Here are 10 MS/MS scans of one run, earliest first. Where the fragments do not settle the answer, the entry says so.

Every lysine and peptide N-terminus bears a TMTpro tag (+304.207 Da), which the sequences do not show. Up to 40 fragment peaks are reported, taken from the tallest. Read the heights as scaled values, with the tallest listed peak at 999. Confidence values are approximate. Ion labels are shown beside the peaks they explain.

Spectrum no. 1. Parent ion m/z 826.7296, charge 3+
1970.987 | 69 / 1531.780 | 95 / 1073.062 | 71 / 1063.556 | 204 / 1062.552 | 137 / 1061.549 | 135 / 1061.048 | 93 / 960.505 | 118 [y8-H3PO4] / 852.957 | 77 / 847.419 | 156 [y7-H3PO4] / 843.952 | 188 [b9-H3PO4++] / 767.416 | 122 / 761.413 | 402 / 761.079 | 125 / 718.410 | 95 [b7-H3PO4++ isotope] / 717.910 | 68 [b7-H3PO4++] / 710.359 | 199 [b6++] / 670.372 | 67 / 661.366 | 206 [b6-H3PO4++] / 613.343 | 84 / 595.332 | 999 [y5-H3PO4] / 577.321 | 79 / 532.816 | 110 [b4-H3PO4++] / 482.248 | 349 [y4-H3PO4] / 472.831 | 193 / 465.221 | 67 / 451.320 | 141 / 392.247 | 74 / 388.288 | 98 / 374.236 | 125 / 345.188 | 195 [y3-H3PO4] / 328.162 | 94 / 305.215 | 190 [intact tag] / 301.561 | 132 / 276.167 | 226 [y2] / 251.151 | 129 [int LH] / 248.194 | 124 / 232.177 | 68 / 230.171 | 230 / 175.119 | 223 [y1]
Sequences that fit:
  S[+79.9663]KEEQELHDIHS[+79.9663]TR at M+1	0.55
Observed mass: 2477.167 Da (M+1 peak)

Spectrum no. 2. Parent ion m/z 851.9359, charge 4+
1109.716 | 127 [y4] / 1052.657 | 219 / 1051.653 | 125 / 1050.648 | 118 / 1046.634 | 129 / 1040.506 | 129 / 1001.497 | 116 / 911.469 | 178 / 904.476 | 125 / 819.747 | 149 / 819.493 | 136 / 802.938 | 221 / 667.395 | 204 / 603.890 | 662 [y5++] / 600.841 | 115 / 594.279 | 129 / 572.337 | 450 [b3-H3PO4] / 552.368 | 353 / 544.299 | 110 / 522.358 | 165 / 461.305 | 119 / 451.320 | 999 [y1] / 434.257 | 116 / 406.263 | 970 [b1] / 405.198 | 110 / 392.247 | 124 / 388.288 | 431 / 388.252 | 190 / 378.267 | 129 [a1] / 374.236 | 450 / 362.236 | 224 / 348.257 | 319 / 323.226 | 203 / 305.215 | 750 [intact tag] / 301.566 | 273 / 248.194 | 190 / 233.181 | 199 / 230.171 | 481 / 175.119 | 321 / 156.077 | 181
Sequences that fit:
  TPS[+79.9663]PKEEDEEAES[+79.9663]PPEKK at M+1	0.90
Observed mass: 3403.714 Da (M+1 peak)

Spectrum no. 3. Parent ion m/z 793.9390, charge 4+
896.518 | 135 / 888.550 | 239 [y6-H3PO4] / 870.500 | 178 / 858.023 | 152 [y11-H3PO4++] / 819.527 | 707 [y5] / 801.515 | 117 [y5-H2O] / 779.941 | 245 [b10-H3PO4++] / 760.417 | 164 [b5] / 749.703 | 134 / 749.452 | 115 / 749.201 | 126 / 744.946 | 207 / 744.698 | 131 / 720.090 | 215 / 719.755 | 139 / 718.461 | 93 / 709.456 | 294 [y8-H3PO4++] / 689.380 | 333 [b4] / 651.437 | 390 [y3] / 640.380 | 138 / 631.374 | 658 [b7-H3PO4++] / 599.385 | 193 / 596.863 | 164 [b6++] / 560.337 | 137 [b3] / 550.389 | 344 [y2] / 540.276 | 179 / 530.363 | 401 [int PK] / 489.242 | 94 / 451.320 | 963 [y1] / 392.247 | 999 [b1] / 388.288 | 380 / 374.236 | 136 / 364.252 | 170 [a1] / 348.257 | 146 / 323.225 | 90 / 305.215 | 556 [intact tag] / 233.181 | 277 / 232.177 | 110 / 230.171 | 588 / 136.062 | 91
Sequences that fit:
  SPAEAKS[+79.9663]PAEPKS[+79.9663]PATVK at M+1	0.99
Observed mass: 3171.727 Da (M+1 peak)

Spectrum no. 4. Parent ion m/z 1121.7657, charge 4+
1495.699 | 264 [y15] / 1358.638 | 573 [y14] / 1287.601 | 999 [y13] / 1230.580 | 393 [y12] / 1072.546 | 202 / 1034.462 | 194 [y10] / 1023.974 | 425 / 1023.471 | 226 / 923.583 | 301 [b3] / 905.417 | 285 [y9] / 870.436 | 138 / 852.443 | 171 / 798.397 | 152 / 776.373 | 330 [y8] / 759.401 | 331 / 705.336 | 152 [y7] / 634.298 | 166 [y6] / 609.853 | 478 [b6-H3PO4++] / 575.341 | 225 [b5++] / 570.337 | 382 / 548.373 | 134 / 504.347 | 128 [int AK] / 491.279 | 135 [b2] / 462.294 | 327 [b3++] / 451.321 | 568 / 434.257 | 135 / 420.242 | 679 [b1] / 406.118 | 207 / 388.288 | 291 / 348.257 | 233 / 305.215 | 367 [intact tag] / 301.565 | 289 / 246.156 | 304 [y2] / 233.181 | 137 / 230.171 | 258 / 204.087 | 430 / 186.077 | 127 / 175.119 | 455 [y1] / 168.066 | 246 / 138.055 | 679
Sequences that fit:
  DAKPES[+79.9663]PSEGNGVNSSENQNQEHAGPVEEAAGAMEAR at M+2	0.70
  DAKPESPS[+79.9663]EGN[+0.9840]GVNSSENQNQEHAGPVEEAAGAMEAR at M+1	0.15
Observed mass: 4483.034 Da (M+2 peak)

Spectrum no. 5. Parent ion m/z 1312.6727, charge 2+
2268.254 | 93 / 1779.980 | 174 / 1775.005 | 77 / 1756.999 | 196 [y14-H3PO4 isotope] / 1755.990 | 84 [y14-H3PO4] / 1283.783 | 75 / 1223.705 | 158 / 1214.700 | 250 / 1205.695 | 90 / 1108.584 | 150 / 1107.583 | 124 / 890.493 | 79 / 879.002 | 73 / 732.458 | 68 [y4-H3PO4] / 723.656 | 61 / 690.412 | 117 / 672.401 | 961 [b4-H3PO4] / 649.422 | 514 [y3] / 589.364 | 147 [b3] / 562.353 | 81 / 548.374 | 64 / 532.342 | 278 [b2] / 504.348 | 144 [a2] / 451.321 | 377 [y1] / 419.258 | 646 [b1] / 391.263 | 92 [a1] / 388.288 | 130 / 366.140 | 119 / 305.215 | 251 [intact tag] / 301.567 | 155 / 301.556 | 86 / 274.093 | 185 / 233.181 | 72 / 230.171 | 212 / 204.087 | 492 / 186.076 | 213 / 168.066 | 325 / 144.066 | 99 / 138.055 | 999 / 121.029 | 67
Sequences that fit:
  NLGT[+79.9663]PTSSTPRPSIT[+79.9663]PTK at M+1	0.30
  NLGTPTSST[+79.9663]PRPSIT[+79.9663]PTK at M+1	0.10
  NLGT[+79.9663]PTSST[+79.9663]PRPSITPTK at M+1	0.05
  NLGTPT[+79.9663]SSTPRPSIT[+79.9663]PTK at M+1	0.05
Observed mass: 2623.331 Da (M+1 peak)

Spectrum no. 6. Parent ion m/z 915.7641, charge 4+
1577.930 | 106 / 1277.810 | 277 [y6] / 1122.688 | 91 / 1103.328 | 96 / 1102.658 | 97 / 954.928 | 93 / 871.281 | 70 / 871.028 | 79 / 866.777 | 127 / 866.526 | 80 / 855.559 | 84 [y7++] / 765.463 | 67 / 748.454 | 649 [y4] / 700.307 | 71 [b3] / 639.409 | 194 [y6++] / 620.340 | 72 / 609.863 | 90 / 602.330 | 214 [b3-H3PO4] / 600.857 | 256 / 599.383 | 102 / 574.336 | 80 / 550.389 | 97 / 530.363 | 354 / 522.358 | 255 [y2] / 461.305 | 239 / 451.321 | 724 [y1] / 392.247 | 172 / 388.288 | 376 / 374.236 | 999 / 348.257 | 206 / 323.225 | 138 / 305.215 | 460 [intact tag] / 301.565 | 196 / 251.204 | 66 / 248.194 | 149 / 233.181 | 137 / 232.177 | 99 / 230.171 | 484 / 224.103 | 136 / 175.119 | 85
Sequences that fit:
  S[+79.9663]PMPKS[+79.9663]PVEEVKPKPEAK at M+1	0.90
Observed mass: 3659.027 Da (M+1 peak)

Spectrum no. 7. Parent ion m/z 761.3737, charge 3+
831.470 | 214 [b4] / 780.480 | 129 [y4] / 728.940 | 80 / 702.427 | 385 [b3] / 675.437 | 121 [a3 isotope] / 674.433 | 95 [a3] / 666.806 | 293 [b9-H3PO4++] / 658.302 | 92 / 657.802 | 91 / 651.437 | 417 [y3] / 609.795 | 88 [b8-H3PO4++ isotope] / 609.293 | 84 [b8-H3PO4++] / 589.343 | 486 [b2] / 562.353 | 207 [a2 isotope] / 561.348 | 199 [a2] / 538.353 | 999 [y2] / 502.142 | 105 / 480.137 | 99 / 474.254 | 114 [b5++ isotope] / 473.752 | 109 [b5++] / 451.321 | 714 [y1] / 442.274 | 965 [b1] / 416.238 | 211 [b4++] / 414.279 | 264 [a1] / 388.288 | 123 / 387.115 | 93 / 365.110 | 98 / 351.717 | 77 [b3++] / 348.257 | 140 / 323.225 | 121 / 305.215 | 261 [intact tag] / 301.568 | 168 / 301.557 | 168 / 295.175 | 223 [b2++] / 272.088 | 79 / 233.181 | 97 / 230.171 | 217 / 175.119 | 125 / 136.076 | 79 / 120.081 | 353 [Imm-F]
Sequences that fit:
  HFLEDS[+79.9663]SDDAELSK at M+1	0.55
  HFLEDSS[+79.9663]DDAELSK at M+1	0.40
Observed mass: 2281.099 Da (M+1 peak)

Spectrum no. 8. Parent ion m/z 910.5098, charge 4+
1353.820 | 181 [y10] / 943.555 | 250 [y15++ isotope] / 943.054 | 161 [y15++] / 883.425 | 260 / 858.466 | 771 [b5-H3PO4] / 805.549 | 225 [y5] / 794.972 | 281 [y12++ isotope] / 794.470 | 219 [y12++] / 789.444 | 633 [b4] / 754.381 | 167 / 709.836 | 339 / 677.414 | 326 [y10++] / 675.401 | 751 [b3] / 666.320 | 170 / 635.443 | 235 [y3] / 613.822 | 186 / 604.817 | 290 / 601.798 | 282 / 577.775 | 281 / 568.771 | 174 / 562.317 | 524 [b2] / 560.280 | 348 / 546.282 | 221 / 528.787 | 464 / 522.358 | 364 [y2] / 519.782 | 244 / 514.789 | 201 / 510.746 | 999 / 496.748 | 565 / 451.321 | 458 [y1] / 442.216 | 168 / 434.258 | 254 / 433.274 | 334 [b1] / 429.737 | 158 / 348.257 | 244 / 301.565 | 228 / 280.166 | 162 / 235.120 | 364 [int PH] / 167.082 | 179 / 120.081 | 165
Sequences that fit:
  QEINS[+79.9663]PTSTVVVIPSIPHPSLNHGLLAK at M+2	0.90
Observed mass: 3638.010 Da (M+2 peak)

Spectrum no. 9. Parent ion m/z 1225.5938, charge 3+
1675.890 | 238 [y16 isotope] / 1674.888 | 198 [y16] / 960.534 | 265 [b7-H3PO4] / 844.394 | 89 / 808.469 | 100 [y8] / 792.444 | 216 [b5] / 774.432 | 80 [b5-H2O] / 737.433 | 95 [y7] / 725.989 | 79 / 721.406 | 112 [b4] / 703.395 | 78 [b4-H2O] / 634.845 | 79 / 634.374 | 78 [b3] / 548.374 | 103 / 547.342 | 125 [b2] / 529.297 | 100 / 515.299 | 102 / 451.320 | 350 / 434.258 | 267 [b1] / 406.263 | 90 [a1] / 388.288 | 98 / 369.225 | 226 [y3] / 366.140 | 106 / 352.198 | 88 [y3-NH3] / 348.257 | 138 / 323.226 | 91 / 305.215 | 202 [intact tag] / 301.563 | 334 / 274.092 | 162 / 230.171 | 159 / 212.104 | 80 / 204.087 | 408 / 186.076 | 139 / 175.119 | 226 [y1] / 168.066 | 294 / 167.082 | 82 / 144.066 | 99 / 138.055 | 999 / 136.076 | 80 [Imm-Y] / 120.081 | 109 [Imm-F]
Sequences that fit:
  ELSSAVS[+79.9663]PPNLHSDT[+79.9663]PTFSYASLAGPTIPPR at M+1	0.65
  ELSSAVS[+79.9663]PPNLHS[+79.9663]DTPTFSYASLAGPTIPPR at M+1	0.20
Observed mass: 3673.760 Da (M+1 peak)

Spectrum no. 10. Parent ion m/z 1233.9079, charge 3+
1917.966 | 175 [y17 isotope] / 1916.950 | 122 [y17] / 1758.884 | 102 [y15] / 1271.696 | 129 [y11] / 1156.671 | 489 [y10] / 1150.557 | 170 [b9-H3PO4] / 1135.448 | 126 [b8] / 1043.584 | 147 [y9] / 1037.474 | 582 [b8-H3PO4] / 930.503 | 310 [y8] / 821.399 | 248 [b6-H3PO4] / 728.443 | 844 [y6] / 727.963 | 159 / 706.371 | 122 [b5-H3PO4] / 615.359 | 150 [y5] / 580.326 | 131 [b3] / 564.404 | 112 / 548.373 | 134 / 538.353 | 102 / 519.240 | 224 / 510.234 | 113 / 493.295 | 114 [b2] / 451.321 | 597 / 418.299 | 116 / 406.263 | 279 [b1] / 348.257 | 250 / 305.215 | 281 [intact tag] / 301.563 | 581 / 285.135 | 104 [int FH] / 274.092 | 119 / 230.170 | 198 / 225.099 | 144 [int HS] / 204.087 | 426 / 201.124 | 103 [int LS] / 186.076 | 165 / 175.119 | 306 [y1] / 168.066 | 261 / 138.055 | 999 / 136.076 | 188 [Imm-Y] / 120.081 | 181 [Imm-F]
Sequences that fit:
  TSSGS[+79.9663]DTDIYSFHSATEQEDLLSDIQQAIR at M+1	0.80
  TSSGSDT[+79.9663]DIYSFHSATEQEDLLSDIQQAIR at M+1	0.15
Observed mass: 3698.702 Da (M+1 peak)

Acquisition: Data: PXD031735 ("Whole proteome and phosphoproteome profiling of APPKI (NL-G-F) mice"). The sample comes from Mus musculus. Sample details: material: brain. Digestion enzyme: trypsin. The peptide ions were fragmented by HCD; the mass spectrometer was Q Exactive HF.